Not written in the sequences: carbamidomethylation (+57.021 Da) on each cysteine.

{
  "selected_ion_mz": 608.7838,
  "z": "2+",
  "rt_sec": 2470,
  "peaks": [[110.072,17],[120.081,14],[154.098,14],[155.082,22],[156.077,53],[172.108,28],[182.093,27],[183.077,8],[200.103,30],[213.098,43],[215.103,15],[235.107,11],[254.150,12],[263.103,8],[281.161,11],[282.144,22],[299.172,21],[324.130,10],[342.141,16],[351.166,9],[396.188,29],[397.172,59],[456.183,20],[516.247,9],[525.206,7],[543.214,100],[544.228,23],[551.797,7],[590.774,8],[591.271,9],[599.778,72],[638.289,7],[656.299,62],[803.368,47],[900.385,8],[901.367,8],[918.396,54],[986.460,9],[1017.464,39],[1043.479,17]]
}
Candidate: QAVDFLSNEGH
Estimated confidence: high
Competing matches: none found
Precursor mass error: +0.8 ppm; Intensity explained: 88%; Cleavages seen: 9 of 10; Species: Homo sapiens; Observed mass: 1215.553 Da
Annotation: [(543.21, "y5"), (599.78, "parent-H2O++"), (656.30, "y6"), (397.17, "b4-NH3"), (918.40, "y8"), (156.08, "y1"), (803.37, "y7"), (213.10, "y2"), (1017.46, "y9"), (200.10, "b2"), (396.19, "b4-H2O"), (172.11, "a2"), (182.09, "b2-H2O"), (282.14, "b3-NH3"), (299.17, "b3"), (456.18, "y4"), (110.07, "imm(H)"), (1043.48, "b10-H2O"), (342.14, "y3"), (215.10, "int(VD)"), (120.08, "imm(F)"), (281.16, "b3-H2O"), (324.13, "y3-H2O"), (986.46, "b9-H2O"), (183.08, "b2-NH3"), (263.10, "y5-H2O++"), (901.37, "y8-NH3"), (900.39, "y8-H2O"), (638.29, "y6-H2O"), (525.21, "y5-H2O")]

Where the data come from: Sample from Homo sapiens. Fragmentation used: HCD.